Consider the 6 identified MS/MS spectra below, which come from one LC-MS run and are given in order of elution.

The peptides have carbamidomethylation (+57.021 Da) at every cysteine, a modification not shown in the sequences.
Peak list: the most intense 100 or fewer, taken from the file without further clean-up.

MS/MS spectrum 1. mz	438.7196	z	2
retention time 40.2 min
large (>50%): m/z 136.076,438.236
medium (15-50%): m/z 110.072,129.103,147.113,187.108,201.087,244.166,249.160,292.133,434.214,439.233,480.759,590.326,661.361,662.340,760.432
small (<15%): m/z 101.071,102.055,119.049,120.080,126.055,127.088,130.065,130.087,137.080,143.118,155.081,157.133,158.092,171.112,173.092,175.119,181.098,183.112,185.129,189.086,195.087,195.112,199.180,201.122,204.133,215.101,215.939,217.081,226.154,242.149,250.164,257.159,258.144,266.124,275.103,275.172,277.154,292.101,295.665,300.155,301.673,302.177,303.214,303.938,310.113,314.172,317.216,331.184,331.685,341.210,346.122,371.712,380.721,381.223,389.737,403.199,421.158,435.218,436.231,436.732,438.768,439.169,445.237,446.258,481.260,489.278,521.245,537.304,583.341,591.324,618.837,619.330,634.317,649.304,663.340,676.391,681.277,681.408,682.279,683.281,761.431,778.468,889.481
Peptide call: DVSEELGK
Estimated confidence: high, 90%
PTMs: none
Mass error: +1.2 ppm
Cleavages seen: 5 of 7
Marked peaks: 147.113 y1, 204.133 y2, 317.216 y3, 446.258 y4, 662.340 y6, 215.101 b2, 129.103 y1-H2O, 130.087 y1-NH3, 187.108 a2, 102.055 E immonium, 663.340 y6 isotope

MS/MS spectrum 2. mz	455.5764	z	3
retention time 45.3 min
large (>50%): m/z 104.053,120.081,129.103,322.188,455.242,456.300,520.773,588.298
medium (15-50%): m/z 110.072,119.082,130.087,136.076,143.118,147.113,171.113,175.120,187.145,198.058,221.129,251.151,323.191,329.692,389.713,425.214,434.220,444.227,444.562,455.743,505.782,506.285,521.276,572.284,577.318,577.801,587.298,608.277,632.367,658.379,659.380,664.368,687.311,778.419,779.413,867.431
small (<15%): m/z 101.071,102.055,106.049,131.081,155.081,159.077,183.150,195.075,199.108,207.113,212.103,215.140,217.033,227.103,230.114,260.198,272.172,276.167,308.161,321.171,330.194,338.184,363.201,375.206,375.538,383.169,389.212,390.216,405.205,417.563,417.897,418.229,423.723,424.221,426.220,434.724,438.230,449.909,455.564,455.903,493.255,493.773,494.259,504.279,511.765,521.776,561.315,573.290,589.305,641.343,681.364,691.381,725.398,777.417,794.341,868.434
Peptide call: NPLGSTHPEATLK
Estimated confidence: very high, 99%
PTMs: none
Mass error: -1.6 ppm
Cleavages seen: 6 of 12
Marked peaks: 147.113 y1, 260.198 y2, 658.379 y6, 329.692 y6 2+, 520.773 y10 2+, 577.318 y11 2+, 417.563 y12 3+, 212.103 b2, 129.103 y1-H2O, 130.087 y1-NH3, 778.419 y7-NH3, 389.212 y7-H2O 2+, 389.713 y7-NH3 2+, 511.765 y10-H2O 2+, 195.075 b2-NH3, 308.161 b3-NH3, 383.169 GSTH internal, 102.055 E immonium, 110.072 H immonium, 330.194 y6 2+ isotope, 390.216 y7-NH3 2+ isotope, 417.897 y12 3+ isotope, 418.229 y12 3+ 2nd isotope, 521.276 y10 2+ isotope, 521.776 y10 2+ 2nd isotope, 659.380 y6 isotope

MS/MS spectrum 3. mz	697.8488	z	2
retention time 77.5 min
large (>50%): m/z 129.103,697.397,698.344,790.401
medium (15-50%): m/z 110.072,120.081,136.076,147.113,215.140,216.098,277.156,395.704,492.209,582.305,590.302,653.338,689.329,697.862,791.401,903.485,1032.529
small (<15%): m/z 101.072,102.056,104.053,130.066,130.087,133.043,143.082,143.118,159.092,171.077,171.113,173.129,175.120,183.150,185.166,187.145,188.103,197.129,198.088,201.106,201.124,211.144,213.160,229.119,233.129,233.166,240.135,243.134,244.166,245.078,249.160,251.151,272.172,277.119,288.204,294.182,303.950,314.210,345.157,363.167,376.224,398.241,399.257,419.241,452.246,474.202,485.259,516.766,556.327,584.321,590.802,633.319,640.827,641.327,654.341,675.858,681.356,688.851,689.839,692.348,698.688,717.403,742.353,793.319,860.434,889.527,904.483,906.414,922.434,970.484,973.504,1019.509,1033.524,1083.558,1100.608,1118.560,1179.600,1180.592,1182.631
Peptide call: NTFEIHAYFPR
Estimated confidence: very high, 99%
PTMs: none
Mass error: +3.7 ppm
Cleavages seen: 10 of 10
Marked peaks: 175.120 y1, 272.172 y2, 419.241 y3, 582.305 y4, 653.338 y5, 790.401 y6, 395.704 y6 2+, 903.485 y7, 452.246 y7 2+, 1032.529 y8, 516.766 y8 2+, 1179.600 y9, 590.302 y9 2+, 640.827 y10 2+, 216.098 b2, 363.167 b3, 492.209 b4, 742.353 b6, 198.088 b2-H2O, 345.157 b3-H2O, 474.202 b4-H2O, 188.103 a2, 689.329 p-NH3 2+, 215.140 EI-CO internal, 243.134 EI internal, 251.151 IH internal, 277.119 FE internal, 102.056 E immonium, 110.072 H immonium, 120.081 F immonium, 136.076 Y immonium, 590.802 y9 2+ isotope, 641.327 y10 2+ isotope, 654.341 y5 isotope, 791.401 y6 isotope, 904.483 y7 isotope, 1033.524 y8 isotope

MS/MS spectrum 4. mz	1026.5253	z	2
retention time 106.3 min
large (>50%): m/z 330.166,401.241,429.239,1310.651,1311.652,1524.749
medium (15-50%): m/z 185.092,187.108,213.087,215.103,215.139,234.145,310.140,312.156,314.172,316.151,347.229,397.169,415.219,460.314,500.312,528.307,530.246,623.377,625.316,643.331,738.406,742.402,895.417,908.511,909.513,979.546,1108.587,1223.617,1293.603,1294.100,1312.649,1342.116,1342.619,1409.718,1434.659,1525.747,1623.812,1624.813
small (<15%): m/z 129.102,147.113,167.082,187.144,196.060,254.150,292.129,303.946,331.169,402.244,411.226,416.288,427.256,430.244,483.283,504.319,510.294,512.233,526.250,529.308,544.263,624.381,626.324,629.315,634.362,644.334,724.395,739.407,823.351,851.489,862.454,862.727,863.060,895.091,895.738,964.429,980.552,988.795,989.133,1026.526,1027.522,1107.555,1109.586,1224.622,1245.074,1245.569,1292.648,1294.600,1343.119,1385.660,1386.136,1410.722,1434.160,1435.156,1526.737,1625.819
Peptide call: LTDVVDVSDEAGLDYLLSK
Estimated confidence: very high, 99%
PTMs: none
Mass error: +2.4 ppm
Cleavages seen: 17 of 18
Marked peaks: 147.113 y1, 234.145 y2, 347.229 y3, 460.314 y4, 623.377 y5, 738.406 y6, 851.489 y7, 908.511 y8, 979.546 y9, 1108.587 y10, 1223.617 y11, 1310.651 y12, 1409.718 y13, 1524.749 y14, 1623.812 y15, 215.139 b2, 330.166 b3, 429.239 b4, 528.307 b5, 643.331 b6, 742.402 b7, 129.102 y1-H2O, 1292.648 y12-H2O, 312.156 b3-H2O, 411.226 b4-H2O, 510.294 b5-H2O, 625.316 b6-H2O, 724.395 b7-H2O, 187.144 a2, 401.241 a4, 500.312 a5, 1026.526 p 2+, 187.108 VS internal, 215.103 DV internal, 314.172 DVV internal, 316.151 TDV internal, 415.219 TDVV internal, 331.169 b3 isotope, 402.244 a4 isotope, 430.244 b4 isotope, 529.308 b5 isotope, 624.381 y5 isotope, 626.324 b6-H2O isotope, 644.334 b6 isotope, 739.407 y6 isotope, 909.513 y8 isotope, 980.552 y9 isotope, 1109.586 y10 isotope, 1224.622 y11 isotope, 1311.652 y12 isotope, 1312.649 y12 2nd isotope, 1410.722 y13 isotope, 1525.747 y14 isotope, 1526.737 y14 2nd isotope, 1624.813 y15 isotope, 1625.819 y15 2nd isotope

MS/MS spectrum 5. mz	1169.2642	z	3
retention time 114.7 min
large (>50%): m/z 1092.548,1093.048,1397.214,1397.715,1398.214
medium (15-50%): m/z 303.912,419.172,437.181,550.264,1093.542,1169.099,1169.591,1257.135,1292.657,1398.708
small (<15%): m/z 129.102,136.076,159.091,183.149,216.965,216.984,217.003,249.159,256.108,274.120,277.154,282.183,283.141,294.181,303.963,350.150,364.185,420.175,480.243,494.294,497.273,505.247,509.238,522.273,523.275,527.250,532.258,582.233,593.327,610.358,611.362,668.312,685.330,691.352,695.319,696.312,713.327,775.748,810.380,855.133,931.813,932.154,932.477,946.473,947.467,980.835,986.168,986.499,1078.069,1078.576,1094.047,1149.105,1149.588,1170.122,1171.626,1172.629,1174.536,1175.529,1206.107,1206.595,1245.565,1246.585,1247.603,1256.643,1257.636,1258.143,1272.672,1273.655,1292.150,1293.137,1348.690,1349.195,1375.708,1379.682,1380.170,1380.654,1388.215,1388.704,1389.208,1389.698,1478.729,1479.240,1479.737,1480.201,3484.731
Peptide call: WSYLYPLATNIPNTGFFTFTPKPASPQYQR
Estimated confidence: very high, 99%
PTMs: none
Mass error: +5.7 ppm
Cleavages seen: 14 of 29
Marked peaks: 691.352 y5, 946.473 y8, 1171.626 y10, 1272.672 y11, 1092.548 y19 2+, 1149.105 y20 2+, 1206.107 y21 2+, 1256.643 y22 2+, 1292.150 y23 2+, 1348.690 y24 2+, 1397.214 y25 2+, 1478.729 y26 2+, 274.120 b2, 437.181 b3, 550.264 b4, 713.327 b5, 810.380 b6, 1388.215 y25-H2O 2+, 256.108 b2-H2O, 419.172 b3-H2O, 532.258 b4-H2O, 695.319 b5-H2O, 522.273 a4, 685.330 a5, 249.159 YL-CO internal, 277.154 YL internal, 282.183 PLA internal, 364.185 SYL internal, 497.273 PLATN internal, 527.250 SYLY internal, 610.358 PLATNI internal, 136.076 Y immonium, 159.091 W immonium, 420.175 b3-H2O isotope, 523.275 a4 isotope, 611.362 PLATNI internal isotope, 1093.048 y19 2+ isotope, 1093.542 y19 2+ 2nd isotope, 1094.047 y19 2+ 3rd isotope, 1172.629 y10 isotope, 1257.135 y22 2+ isotope, 1257.636 y22 2+ 2nd isotope, 1258.143 y22 2+ 3rd isotope, 1292.657 y23 2+ isotope, 1349.195 y24 2+ isotope, 1397.715 y25 2+ isotope, 1398.214 y25 2+ 2nd isotope, 1398.708 y25 2+ 3rd isotope, 1479.240 y26 2+ isotope, 1479.737 y26 2+ 2nd isotope

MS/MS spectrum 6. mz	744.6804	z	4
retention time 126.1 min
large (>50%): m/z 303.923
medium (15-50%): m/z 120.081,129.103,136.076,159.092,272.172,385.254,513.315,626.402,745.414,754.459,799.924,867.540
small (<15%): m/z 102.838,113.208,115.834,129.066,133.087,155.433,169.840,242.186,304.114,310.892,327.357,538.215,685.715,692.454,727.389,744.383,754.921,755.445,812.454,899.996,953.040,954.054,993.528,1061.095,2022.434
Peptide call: LKPEIKDVTEQLNLVTTWLQLQIPR
Estimated confidence: high, 90%
PTMs: none
Mass error: +2.3 ppm
Cleavages seen: 8 of 24
Marked peaks: 272.172 y2, 385.254 y3, 513.315 y4, 626.402 y5, 754.459 y6, 867.540 y7, 242.186 b2, 754.921 b13 2+, 953.040 b17-H2O 2+, 159.092 W immonium

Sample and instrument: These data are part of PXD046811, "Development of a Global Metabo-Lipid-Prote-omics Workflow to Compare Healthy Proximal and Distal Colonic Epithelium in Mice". Sample from Mus musculus. Sample details: genotype: wild type; health: healthy. Proteolytic enzyme: trypsin. Peptides were fragmented with HCD and the spectra were recorded on Q Exactive HF-X.